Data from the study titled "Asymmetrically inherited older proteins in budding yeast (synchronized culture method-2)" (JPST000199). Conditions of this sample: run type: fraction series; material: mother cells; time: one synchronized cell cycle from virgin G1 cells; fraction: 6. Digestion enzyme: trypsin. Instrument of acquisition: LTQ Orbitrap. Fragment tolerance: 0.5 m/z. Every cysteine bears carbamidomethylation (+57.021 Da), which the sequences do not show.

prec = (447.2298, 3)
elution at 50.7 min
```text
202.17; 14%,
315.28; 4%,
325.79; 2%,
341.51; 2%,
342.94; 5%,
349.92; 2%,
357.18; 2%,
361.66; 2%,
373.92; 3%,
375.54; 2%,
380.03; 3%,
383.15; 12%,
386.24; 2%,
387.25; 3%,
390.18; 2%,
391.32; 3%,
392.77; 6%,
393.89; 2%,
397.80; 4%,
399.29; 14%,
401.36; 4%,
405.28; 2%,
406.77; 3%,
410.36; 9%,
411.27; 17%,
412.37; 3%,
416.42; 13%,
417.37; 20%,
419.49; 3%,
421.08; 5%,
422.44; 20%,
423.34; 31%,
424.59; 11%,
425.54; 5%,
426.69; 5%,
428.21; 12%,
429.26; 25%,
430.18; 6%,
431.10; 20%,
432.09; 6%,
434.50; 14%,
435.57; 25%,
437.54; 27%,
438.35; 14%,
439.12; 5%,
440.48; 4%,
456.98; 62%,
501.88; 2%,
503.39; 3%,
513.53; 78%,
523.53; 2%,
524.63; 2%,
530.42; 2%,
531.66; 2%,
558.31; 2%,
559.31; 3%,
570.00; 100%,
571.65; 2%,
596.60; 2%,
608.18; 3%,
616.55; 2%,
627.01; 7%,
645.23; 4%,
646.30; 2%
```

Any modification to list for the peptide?
No.

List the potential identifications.
* SNIIDEETYKK, 98%

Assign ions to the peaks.
202.17	b2
315.28	b3
399.29	y6++
410.36	b4-H2O
411.27	b4-NH3
412.37	b4-NH3 isotope
428.21	b4
456.98	y7++
513.53	y8++
570.00	y9++

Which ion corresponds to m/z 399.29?
m/z 399.29 corresponds to y6++, i.e. the last 6 residues (EETYKK), charge 2+.

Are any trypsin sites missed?
Number missed: 1, directly after K10.